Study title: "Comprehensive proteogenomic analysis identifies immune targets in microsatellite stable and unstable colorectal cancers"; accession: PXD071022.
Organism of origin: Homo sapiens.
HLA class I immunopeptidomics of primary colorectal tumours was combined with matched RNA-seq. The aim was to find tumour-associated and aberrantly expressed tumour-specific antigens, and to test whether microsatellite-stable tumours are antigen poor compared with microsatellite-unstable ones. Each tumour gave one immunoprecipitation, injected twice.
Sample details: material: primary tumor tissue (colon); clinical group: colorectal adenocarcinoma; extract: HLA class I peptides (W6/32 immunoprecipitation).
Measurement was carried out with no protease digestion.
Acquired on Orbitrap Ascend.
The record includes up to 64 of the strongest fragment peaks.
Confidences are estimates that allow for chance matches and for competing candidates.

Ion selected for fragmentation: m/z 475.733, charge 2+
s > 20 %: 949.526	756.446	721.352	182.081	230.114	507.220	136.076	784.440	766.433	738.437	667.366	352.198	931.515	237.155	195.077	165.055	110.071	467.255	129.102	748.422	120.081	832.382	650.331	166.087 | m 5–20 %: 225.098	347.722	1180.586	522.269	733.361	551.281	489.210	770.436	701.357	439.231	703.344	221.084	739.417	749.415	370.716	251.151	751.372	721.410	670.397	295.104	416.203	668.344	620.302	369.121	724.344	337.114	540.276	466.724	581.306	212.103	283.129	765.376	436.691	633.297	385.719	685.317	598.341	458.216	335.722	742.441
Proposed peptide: TQTIHSTY, probability 0.99
Modified residues: none
Formula: C41H63N11O15
Bond coverage: 6 of 7
Residues the ladder does not order: T1-Q2
Matched peaks:
- Imm-H, 110.071
- Imm-Y, 136.076
- y1, 182.081
- b2-H2O, 212.103
- b2, 230.114
- y2, 283.129
- internal-TIH, 352.198
- y7-H2O 2+, 416.203
- internal-TIHS, 439.231
- parent-H2O 2+, 466.724
- y4-H2O, 489.210
- y4, 507.220
- b5, 581.306
- y5, 620.302
- b6-H2O, 650.331
- y6-H2O, 703.344
- y6, 721.352
- b7-H2O, 751.372
- y7-NH3, 832.382